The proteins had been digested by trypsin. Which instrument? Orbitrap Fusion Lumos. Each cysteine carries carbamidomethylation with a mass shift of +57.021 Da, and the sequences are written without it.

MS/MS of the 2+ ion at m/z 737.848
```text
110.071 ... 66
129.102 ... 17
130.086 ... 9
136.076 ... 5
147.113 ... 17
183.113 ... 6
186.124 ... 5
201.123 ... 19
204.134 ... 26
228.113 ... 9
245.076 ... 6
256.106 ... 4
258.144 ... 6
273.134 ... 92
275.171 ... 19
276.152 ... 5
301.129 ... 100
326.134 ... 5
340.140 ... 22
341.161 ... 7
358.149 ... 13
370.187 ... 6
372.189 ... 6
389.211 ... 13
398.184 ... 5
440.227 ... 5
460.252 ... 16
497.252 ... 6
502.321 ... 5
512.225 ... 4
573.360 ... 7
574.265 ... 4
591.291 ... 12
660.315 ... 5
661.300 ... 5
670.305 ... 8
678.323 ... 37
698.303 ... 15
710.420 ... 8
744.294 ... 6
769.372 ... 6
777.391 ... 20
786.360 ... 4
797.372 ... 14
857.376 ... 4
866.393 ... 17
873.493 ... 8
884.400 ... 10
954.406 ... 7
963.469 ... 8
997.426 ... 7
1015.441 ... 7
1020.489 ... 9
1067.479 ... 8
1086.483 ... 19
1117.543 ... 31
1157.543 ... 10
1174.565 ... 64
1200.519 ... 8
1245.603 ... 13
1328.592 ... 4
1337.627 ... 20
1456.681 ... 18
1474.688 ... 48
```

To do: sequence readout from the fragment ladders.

A neutral mass of 1473.681 Da follows from the precursor at m/z 737.848 with charge 2+.

y-ion series, C-terminus onward, starting at 19.018 (water plus a proton):
y1 147.113: +128.095 = K
y2 204.134: +57.021 = G
y3 275.171: +71.037 = A
y4 389.211: +114.040 = N
y5 460.252: +71.041 = A
y6 591.291: +131.039 = M
y7 678.323: +87.032 = S
y8 777.391: +99.068 = V
y9 963.469: +186.078 = W
y10 1020.489: +57.020 = G
y11 1117.543: +97.054 = P
y12 1174.565: +57.022 = G
y13 1337.627: +163.062 = Y
From the last y ion to the whole peptide (MH+): 137.06 = H

b series, read from the N-terminus, beginning at a proton (1.007):
b2 301.129: +300.122 = maybe H + Y, or N + W; order not shown
b3 358.149: +57.020 = G
b5 512.225: +154.076 = maybe G + P; order not shown
b6 698.303: +186.078 = W
b7 797.372: +99.069 = V
b8 884.400: +87.028 = S
b9 1015.441: +131.041 = M
b10 1086.483: +71.042 = A
b11 1200.519: +114.036 = N
b(n) 1328.592: +128.073 = maybe Q, or A + G; order not shown
MH+ less water exceeds the last b ion by 128.09, corresponding to K

Peptide match HYGPGWVSMANAGK; calc. mass 1473.682 Da.

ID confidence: 99%
Ions assigned: 301.129 is b2, 273.134 is a2, 110.071 is H immonium, 1174.565 is y12, 1474.688 is precursor, 678.323 is y7, 1117.543 is y11, 204.134 is y2, 340.140 is b3-H2O, 777.391 is y8, 1337.627 is y13, 1086.483 is b10, 275.171 is y3, 147.113 is y1, 866.393 is b8-H2O, 129.102 is y1-H2O, 460.252 is y5, 698.303 is b6, 797.372 is b7, 358.149 is b3, 389.211 is y4, 591.291 is y6, 1157.543 is y12-NH3, 884.400 is b8, 130.086 is y1-NH3, 1020.489 is y10, 670.305 is a6, 1200.519 is b11, 963.469 is y9, 1015.441 is b9, 341.161 is int. PGW, 997.426 is b9-H2O, 258.144 is y3-NH3, 769.372 is a7, 372.189 is y4-NH3, 398.184 is int. GPGW, 186.124 is y2-H2O, 661.300 is y7-NH3, 440.227 is int. PGWV, 136.076 is Y immonium, 660.315 is y7-H2O, 1328.592 is b13, 574.265 is y6-NH3, 512.225 is b5